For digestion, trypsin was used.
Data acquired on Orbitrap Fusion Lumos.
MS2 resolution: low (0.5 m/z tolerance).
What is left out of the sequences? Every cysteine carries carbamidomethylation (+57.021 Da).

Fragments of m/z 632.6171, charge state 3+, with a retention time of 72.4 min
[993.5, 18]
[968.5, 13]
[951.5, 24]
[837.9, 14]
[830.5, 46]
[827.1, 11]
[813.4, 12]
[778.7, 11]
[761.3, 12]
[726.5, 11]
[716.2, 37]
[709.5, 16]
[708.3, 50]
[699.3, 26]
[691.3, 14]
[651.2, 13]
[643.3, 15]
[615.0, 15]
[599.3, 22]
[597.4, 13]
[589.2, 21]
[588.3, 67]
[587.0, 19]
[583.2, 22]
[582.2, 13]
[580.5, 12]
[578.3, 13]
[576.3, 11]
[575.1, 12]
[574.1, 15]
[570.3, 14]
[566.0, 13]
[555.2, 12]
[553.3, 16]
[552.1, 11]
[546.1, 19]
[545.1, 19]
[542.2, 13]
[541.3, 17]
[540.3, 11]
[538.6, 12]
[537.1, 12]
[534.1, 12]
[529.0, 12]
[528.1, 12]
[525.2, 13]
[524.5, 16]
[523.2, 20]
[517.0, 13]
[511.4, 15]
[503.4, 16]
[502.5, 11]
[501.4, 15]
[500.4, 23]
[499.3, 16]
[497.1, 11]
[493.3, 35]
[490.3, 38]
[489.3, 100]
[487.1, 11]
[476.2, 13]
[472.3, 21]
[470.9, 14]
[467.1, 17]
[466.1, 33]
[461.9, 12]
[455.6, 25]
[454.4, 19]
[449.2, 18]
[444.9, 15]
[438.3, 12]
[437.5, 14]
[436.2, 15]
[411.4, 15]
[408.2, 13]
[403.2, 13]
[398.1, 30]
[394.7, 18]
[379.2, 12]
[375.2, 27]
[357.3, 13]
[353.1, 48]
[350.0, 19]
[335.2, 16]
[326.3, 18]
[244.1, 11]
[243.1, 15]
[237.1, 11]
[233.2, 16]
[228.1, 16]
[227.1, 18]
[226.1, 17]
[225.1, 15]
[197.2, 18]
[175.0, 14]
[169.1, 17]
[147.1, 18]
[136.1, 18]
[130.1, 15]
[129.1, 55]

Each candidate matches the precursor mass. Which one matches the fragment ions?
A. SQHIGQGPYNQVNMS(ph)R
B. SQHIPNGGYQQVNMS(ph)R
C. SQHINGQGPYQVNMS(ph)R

A
b and y ions matched in the spectrum: 15 for A, 10 for B and 12 for C.

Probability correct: 99%
Peak identities: {"y1+": 175.0, "b3+": 353.1, "b4+": 466.1, "b5+": 523.2, "b6+": 651.2, "b7+": 708.3, "b8++": 403.2, "y3-H3PO4+": 375.2, "y4-H3PO4+": 489.3, "y5-H3PO4+": 588.3, "y7-H3PO4+": 830.5, "b4-NH3+": 449.2, "b7-NH3+": 691.3, "y12++ or y6-H3PO4+": 716.2, "immonium Y": 136.1, "y4-H3PO4+ isotope": 490.3, "y5-H3PO4+ isotope": 589.2, "b7+ isotope": 709.5}